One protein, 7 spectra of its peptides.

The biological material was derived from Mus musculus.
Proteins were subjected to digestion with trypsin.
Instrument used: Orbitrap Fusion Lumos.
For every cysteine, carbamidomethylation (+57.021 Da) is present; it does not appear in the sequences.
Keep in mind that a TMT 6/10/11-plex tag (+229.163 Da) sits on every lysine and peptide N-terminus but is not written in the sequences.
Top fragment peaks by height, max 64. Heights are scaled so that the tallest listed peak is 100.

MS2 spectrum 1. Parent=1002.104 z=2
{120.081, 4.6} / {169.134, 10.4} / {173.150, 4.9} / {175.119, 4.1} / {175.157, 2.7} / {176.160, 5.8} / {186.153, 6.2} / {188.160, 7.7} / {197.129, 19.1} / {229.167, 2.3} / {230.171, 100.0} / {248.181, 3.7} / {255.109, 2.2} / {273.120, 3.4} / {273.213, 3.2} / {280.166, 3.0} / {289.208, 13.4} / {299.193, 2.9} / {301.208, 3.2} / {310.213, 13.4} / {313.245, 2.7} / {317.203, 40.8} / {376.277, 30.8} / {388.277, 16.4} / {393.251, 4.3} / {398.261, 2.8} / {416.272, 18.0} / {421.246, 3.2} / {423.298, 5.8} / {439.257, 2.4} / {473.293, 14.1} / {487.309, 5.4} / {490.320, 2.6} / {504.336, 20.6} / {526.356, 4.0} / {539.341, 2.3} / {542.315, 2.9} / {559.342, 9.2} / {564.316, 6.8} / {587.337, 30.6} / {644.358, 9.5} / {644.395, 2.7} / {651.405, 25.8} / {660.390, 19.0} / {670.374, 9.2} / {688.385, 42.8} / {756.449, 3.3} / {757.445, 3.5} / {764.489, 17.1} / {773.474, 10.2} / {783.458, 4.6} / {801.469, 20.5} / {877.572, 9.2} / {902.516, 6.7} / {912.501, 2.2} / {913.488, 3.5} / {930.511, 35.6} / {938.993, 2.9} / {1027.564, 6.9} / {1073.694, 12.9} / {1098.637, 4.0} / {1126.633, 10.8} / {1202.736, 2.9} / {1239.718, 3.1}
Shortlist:
* SVGNTIEPVILFQK | high
Fragment matches: 376.277 -> y1 | 504.336 -> y2 | 651.405 -> y3 | 764.489 -> y4 | 877.572 -> y5 | 1073.694 -> y7 | 1202.736 -> y8 | 317.203 -> b1 | 416.272 -> b2 | 473.293 -> b3 | 587.337 -> b4 | 688.385 -> b5 | 801.469 -> b6 | 930.511 -> b7 | 1027.564 -> b8 | 1126.633 -> b9 | 1239.718 -> b10 | 487.309 -> y2-NH3 | 757.445 -> y11-NH3^2 | 398.261 -> b2-H2O | 670.374 -> b5-H2O | 783.458 -> b6-H2O | 912.501 -> b7-H2O | 913.488 -> b7-NH3 | 289.208 -> a1 | 388.277 -> a2 | 559.342 -> a4 | 660.390 -> a5 | 773.474 -> a6 | 902.516 -> a7 | 1098.637 -> a9 | 169.134 -> int. PV-CO | 197.129 -> int. PV | 255.109 -> int. GNT-H2O | 273.120 -> int. GNT | 310.213 -> int. PVI | 423.298 -> int. PVIL | 439.257 -> int. IEPV | 120.081 -> immonium F | 230.171 -> intact tag

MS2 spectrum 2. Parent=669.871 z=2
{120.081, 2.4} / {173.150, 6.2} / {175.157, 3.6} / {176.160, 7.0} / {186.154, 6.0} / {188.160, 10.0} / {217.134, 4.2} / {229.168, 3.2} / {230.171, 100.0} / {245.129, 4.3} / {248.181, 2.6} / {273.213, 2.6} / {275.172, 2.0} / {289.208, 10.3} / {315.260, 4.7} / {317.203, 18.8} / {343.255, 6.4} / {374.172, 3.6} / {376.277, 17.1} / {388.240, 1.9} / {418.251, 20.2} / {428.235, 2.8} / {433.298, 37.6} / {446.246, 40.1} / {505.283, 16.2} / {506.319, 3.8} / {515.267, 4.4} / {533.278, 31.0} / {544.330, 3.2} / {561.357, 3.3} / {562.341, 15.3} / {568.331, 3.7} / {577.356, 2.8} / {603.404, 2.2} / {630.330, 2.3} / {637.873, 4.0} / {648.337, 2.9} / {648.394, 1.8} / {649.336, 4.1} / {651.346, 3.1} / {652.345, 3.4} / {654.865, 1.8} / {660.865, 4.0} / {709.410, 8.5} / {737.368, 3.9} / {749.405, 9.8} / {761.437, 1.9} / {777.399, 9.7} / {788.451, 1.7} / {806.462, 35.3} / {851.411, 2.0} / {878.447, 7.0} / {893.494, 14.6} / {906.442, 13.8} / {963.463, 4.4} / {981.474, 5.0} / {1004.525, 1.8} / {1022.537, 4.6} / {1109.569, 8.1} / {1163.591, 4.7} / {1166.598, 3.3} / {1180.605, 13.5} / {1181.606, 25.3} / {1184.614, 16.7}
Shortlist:
* SESPFEGK | high
Fragment matches: 376.277 -> y1 | 433.298 -> y2 | 562.341 -> y3 | 709.410 -> y4 | 806.462 -> y5 | 893.494 -> y6 | 1022.537 -> y7 | 317.203 -> b1 | 446.246 -> b2 | 533.278 -> b3 | 630.330 -> b4 | 777.399 -> b5 | 906.442 -> b6 | 963.463 -> b7 | 544.330 -> y3-H2O | 788.451 -> y5-H2O | 1004.525 -> y7-H2O | 428.235 -> b2-H2O | 515.267 -> b3-H2O | 289.208 -> a1 | 418.251 -> a2 | 505.283 -> a3 | 749.405 -> a5 | 878.447 -> a6 | 660.865 -> parent-H2O^2 | 217.134 -> int. PF-CO | 245.129 -> int. PF | 374.172 -> int. PFE | 120.081 -> immonium F | 230.171 -> intact tag

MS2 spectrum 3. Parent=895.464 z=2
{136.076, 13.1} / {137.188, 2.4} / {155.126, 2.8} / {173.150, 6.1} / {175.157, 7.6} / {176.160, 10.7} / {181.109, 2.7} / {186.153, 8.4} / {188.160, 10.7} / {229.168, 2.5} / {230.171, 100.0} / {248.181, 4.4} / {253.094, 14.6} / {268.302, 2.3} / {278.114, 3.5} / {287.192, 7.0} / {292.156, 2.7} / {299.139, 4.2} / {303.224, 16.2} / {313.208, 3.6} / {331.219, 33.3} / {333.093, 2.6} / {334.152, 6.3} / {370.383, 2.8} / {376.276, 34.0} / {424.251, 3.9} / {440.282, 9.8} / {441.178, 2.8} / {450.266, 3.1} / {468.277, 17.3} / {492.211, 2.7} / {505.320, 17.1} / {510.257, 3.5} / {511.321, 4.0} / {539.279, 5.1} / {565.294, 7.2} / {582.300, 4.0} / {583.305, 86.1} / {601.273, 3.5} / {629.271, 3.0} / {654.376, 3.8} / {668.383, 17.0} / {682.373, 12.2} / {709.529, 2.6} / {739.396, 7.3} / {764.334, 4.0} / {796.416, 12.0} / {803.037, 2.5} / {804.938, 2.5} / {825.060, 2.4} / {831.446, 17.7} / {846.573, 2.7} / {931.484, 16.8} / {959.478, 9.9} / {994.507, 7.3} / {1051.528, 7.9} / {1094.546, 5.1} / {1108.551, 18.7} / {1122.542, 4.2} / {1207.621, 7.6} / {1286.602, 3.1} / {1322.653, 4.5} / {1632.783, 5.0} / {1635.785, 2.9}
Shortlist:
* THDVGGYYYEK | high
Fragment matches: 376.276 -> y1 | 505.320 -> y2 | 668.383 -> y3 | 831.446 -> y4 | 994.507 -> y5 | 1051.528 -> y6 | 1108.551 -> y7 | 1207.621 -> y8 | 1322.653 -> y9 | 331.219 -> b1 | 468.277 -> b2 | 583.305 -> b3 | 682.373 -> b4 | 739.396 -> b5 | 796.416 -> b6 | 959.478 -> b7 | 1122.542 -> b8 | 450.266 -> b2-H2O | 565.294 -> b3-H2O | 303.224 -> a1 | 440.282 -> a2 | 654.376 -> a4 | 931.484 -> a7 | 1094.546 -> a8 | 253.094 -> int. HD | 278.114 -> int. GGY | 441.178 -> int. GGYY | 136.076 -> immonium Y | 230.171 -> intact tag

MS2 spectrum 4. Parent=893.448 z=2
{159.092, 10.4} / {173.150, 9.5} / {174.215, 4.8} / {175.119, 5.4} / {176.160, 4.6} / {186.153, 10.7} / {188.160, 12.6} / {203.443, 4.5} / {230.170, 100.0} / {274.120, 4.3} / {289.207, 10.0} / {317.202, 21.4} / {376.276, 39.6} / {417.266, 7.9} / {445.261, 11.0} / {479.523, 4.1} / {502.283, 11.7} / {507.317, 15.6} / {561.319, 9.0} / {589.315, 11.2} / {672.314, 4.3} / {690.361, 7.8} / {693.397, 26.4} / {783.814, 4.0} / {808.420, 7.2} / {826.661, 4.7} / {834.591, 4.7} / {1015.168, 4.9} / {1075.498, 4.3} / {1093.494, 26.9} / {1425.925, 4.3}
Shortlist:
* SQGSTSNSDWMK | high
Fragment matches: 376.276 -> y1 | 507.317 -> y2 | 693.397 -> y3 | 808.420 -> y4 | 317.202 -> b1 | 445.261 -> b2 | 502.283 -> b3 | 589.315 -> b4 | 690.361 -> b5 | 1093.494 -> b9 | 289.207 -> a1 | 417.266 -> a2 | 561.319 -> a4 | 159.092 -> immonium W | 230.170 -> intact tag

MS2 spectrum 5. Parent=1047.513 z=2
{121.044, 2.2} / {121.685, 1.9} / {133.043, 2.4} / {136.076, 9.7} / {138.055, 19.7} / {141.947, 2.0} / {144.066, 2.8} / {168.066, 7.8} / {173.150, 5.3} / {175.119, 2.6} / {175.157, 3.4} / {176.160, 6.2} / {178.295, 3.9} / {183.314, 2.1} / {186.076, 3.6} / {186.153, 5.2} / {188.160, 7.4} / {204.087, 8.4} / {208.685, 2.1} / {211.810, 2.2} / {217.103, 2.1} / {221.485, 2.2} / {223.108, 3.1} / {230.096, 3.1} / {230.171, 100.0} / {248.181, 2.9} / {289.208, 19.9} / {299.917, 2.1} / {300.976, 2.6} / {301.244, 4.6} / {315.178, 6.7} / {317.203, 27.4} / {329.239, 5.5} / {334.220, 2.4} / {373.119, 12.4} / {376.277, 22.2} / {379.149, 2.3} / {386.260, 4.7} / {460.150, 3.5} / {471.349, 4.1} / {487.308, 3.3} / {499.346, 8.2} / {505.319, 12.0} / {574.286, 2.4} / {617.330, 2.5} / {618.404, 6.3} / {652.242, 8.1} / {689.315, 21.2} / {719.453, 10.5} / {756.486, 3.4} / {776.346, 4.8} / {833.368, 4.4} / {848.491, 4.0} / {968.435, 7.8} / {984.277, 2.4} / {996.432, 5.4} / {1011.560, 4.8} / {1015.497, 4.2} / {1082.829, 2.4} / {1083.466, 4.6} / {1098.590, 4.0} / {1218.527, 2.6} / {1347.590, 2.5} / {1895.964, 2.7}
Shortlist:
* SPCDSGYSYETIEK | high
Fragment matches: 376.277 -> y1 | 505.319 -> y2 | 618.404 -> y3 | 719.453 -> y4 | 848.491 -> y5 | 1011.560 -> y6 | 1098.590 -> y7 | 317.203 -> b1 | 574.286 -> b3 | 689.315 -> b4 | 776.346 -> b5 | 833.368 -> b6 | 996.432 -> b7 | 1083.466 -> b8 | 487.308 -> y2-H2O | 289.208 -> a1 | 386.260 -> a2 | 968.435 -> a7 | 373.119 -> int. PCD | 460.150 -> int. PCDS | 133.043 -> immonium C(cam) | 136.076 -> immonium Y | 230.171 -> intact tag

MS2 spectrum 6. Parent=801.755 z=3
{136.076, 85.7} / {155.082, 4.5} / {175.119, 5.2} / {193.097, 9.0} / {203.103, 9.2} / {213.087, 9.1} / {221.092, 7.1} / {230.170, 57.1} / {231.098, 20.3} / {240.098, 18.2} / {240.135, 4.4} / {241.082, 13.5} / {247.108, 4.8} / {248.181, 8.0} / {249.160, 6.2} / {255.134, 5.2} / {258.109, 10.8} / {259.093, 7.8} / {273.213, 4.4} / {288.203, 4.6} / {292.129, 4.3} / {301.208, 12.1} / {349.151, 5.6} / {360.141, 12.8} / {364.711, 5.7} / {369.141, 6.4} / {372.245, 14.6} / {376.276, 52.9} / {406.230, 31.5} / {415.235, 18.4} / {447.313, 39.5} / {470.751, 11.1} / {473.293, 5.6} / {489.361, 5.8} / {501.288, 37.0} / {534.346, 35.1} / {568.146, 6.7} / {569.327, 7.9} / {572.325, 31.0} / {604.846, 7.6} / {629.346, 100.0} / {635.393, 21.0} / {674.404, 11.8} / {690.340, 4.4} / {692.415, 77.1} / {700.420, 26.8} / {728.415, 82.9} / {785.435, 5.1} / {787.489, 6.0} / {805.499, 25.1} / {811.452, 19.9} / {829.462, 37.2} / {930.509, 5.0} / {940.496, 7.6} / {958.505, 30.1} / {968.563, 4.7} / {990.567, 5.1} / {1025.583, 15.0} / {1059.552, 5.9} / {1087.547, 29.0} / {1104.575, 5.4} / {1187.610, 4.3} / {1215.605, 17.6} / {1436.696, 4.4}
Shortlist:
* AAEAGVTEEQYGYLGTSAK | high
Fragment matches: 376.276 -> y1 | 447.313 -> y2 | 534.346 -> y3 | 635.393 -> y4 | 692.415 -> y5 | 805.499 -> y6 | 968.563 -> y7 | 1025.583 -> y8 | 301.208 -> b1 | 372.245 -> b2 | 501.288 -> b3 | 572.325 -> b4 | 629.346 -> b5 | 728.415 -> b6 | 829.462 -> b7 | 958.505 -> b8 | 1087.547 -> b9 | 1215.605 -> b10 | 674.404 -> y5-H2O | 787.489 -> y6-H2O | 811.452 -> b7-H2O | 940.496 -> b8-H2O | 273.213 -> a1 | 473.293 -> a3 | 700.420 -> a6 | 930.509 -> a8 | 1059.552 -> a9 | 1187.610 -> a10 | 193.097 -> int. YG-CO | 203.103 -> int. TE-CO | 213.087 -> int. TE-H2O | 221.092 -> int. YG | 231.098 -> int. TE | 240.098 -> int. EQ-H2O | 241.082 -> int. EE-H2O | 258.109 -> int. EQ | 259.093 -> int. EE | 292.129 -> int. QY | 349.151 -> int. QYG | 360.141 -> int. TEE | 136.076 -> immonium Y | 230.170 -> intact tag

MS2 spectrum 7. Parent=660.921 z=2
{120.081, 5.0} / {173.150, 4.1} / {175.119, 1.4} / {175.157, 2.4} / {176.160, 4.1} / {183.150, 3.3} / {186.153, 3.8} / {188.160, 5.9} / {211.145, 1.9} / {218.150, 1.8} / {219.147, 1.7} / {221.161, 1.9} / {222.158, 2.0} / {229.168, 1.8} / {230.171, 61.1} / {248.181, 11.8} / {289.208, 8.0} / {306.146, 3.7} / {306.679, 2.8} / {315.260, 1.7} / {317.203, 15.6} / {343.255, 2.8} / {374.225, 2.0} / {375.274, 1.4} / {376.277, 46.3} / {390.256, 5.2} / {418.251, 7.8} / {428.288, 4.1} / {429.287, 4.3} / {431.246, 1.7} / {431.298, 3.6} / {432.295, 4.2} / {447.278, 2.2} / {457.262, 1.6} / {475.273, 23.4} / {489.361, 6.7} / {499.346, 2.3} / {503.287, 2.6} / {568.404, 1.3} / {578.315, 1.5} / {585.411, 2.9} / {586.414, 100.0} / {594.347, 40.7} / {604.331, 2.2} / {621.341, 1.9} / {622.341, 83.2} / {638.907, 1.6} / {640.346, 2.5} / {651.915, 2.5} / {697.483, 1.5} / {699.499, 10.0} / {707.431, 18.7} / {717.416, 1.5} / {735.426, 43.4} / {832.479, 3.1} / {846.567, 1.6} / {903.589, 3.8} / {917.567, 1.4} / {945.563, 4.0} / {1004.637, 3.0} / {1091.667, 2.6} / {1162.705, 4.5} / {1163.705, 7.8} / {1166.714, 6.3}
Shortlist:
* STGFIPIK | high
Fragment matches: 376.277 -> y1 | 489.361 -> y2 | 586.414 -> y3 | 699.499 -> y4 | 846.567 -> y5 | 903.589 -> y6 | 1004.637 -> y7 | 317.203 -> b1 | 418.251 -> b2 | 475.273 -> b3 | 622.341 -> b4 | 735.426 -> b5 | 832.479 -> b6 | 945.563 -> b7 | 568.404 -> y3-H2O | 457.262 -> b3-H2O | 604.331 -> b4-H2O | 717.416 -> b5-H2O | 289.208 -> a1 | 390.256 -> a2 | 447.278 -> a3 | 594.347 -> a4 | 707.431 -> a5 | 917.567 -> a7 | 651.915 -> parent-H2O^2 | 183.150 -> int. IP-CO | 211.145 -> int. IP | 306.146 -> int. TGF | 120.081 -> immonium F | 230.171 -> intact tag

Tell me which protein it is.
Microtubule-associated protein 1B (Map1b, P14873).